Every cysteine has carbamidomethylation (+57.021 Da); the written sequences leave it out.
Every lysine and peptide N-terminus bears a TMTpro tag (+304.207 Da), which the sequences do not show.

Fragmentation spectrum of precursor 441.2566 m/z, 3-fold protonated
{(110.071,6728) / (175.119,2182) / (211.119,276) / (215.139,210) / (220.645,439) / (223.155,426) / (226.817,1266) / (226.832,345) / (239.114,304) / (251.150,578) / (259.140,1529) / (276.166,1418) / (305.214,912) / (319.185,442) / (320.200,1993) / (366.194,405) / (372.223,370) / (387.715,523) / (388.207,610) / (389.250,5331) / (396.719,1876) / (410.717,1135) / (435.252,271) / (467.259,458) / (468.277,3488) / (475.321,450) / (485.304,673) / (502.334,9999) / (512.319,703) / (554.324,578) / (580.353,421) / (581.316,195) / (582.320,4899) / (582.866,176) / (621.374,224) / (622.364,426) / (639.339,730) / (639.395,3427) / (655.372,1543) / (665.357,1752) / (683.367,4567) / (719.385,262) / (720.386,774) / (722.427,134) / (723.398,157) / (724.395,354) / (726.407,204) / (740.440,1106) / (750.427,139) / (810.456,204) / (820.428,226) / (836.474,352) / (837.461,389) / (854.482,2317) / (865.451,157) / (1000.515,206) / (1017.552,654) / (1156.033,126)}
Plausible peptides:
- YNTHLITR [99%]
PTMs: only the fixed ones | Cleavages seen: 7 of 7 | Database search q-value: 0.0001 | Protein: UvrABC system protein A (uvrA, Q6MRC9) | Residues: 279-286 | Taxon: Bdellovibrio bacteriovorus | Measured neutral mass: 1320.748 Da | Order taken from the database: none
Fragment ions:
| m/z | ion |
|---|---|
| 110.071 | imm H |
| 175.119 | y1+ |
| 211.119 | int TH-CO |
| 215.139 | int IT |
| 223.155 | int HL-CO |
| 239.114 | int TH |
| 251.150 | int HL |
| 259.140 | y2-NH3+ |
| 276.166 | y2+ |
| 305.214 | intact tag |
| 320.200 | y5++ |
| 372.223 | y3-NH3+ |
| 389.250 | y3+ |
| 410.717 | b4++ |
| 435.252 | parent-H2O+++ |
| 467.259 | b5++ |
| 468.277 | b1+ |
| 485.304 | y4-NH3+ |
| 502.334 | y4+ |
| 554.324 | a2+ |
| 582.320 | b2+ |
| 622.364 | y5-NH3+ |
| 639.395 | y5+ |
| 655.372 | a3+ |
| 665.357 | b3-H2O+ |
| 683.367 | b3+ |
| 722.427 | y6-H2O+ |
| 740.440 | y6+ |
| 820.428 | b4+ |
| 836.474 | y7-H2O+ |
| 837.461 | y7-NH3+ |
| 854.482 | y7+ |

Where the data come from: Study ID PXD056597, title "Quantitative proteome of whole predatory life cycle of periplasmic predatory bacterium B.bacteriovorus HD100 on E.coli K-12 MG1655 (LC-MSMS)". The specimen is from Bdellovibrio bacteriovorus HD100. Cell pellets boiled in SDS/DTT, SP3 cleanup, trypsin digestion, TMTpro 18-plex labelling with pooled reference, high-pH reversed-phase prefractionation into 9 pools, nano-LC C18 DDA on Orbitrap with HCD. The sample: strain: HD100 and K-12 MG1655; material: cell pellet; genotype: wild type; medium: Ca/HEPES buffer. Proteolysis: trypsin. The mass spectrometer was Orbitrap Fusion Lumos.